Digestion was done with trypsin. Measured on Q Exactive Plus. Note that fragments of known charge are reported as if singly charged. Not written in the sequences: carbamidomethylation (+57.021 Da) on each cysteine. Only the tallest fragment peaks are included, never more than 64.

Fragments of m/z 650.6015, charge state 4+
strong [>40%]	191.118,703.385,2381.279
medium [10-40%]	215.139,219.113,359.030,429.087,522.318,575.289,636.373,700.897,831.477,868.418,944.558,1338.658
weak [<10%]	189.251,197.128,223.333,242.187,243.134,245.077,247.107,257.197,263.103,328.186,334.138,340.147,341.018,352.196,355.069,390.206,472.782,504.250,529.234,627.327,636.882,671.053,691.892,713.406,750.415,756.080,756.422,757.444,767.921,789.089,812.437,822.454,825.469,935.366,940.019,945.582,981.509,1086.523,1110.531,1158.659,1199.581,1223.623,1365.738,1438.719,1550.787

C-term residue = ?
That is arginine (R).

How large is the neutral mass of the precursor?
Evaluating 4 × (m/z − 1.00728) gives 2598.377 Da.

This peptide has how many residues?
23 residues long.

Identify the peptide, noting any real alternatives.
AFDEQRPLEIEIDVIKKANGSAR
Estimated confidence: confident

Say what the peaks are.
390.206 y4; 504.250 y5; 575.289 y6; 703.385 y7; 352.196 y7²⁺; 831.477 y8; 944.558 y9; 472.782 y9²⁺; 522.318 y10²⁺; 1158.659 y11; 636.373 y12²⁺; 700.897 y13²⁺; 757.444 y14²⁺; 756.080 y20³⁺; 2381.279 y21; 219.113 b2; 334.138 b3; 1086.523 b9; 691.892 y13-H2O²⁺; 191.118 a2; 215.139 internal LE-CO; 242.187 internal IK; 243.134 internal LE; 245.077 internal DE; 257.197 internal KK; 263.103 internal FD; 328.186 internal IDV; 529.234 internal DEQR

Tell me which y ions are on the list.
y4, y5, y6, y7, y8, y9, y10, y11, y12, y13, y14, y20 and y21.

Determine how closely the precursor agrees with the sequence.
Calc. m/z 650.6014, error +0.1 ppm.